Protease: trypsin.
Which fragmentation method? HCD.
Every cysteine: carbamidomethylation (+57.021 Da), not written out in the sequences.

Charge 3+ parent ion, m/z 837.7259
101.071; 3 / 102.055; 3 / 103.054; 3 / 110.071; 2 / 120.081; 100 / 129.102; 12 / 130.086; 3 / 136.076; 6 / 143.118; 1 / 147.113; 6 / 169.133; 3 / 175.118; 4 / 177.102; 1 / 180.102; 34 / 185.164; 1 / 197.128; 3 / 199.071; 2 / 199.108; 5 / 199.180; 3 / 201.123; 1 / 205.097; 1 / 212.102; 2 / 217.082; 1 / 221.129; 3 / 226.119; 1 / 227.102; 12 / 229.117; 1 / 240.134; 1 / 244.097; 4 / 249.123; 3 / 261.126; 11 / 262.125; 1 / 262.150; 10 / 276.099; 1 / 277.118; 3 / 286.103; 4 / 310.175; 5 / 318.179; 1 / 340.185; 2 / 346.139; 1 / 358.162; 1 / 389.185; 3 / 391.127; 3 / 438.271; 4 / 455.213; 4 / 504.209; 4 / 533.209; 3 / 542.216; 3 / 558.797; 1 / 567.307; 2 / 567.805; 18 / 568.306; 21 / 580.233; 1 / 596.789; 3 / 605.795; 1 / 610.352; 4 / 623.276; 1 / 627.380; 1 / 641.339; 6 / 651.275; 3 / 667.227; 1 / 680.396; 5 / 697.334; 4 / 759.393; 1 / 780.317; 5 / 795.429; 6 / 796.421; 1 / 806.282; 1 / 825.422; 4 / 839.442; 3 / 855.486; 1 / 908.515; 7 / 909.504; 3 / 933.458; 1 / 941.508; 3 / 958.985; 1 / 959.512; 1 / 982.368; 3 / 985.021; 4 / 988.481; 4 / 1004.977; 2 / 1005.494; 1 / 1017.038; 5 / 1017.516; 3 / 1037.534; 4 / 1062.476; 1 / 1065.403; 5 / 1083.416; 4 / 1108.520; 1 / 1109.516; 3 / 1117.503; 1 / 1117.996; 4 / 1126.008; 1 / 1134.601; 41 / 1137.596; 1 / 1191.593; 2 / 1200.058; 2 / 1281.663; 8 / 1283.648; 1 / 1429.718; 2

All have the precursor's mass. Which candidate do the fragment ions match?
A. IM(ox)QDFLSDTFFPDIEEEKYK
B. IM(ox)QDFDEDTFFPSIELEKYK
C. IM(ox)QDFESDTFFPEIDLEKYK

C, which is IM(ox)QDFESDTFFPEIDLEKYK. Looking at matched b and y ions, we get 9 for A, 10 for B and 20 for C.

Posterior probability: 99%
Assignments: 101.07 imm. Q; 102.06 imm. E; 120.08 imm. F; 129.10 y1-H2O+; 130.09 y1-NH3+; 136.08 imm. Y; 147.11 y1+; 197.13 b2-CH4SO+; 199.07 int ES-H2O; 199.11 int PE-CO; 201.12 int ID-CO; 217.08 int ES; 221.13 int TF-CO; 227.10 int PE; 229.12 int ID; 249.12 int TF; 261.13 b2+; 276.10 int M(ox)Q; 277.12 int FE; 310.18 y2+; 340.19 int PEI; 358.16 int EID; 389.19 b3+; 391.13 int M(ox)QD; 438.27 y3+; 455.21 int PEID; 504.21 b4+; 558.80 y9-H2O++; 567.31 y4+; 567.81 y9++; 568.31 y9++ isotope; 641.34 y10++; 651.28 b5+; 680.40 y5+; 697.33 int PEIDLE; 780.32 b6+; 795.43 y6+; 908.52 y7+; 982.37 b8+; 1037.53 y8+; 1065.40 b9-H2O+; 1083.42 b9+; 1117.50 y18-NH3++; 1126.01 y18++; 1134.60 y9+; 1281.66 y10+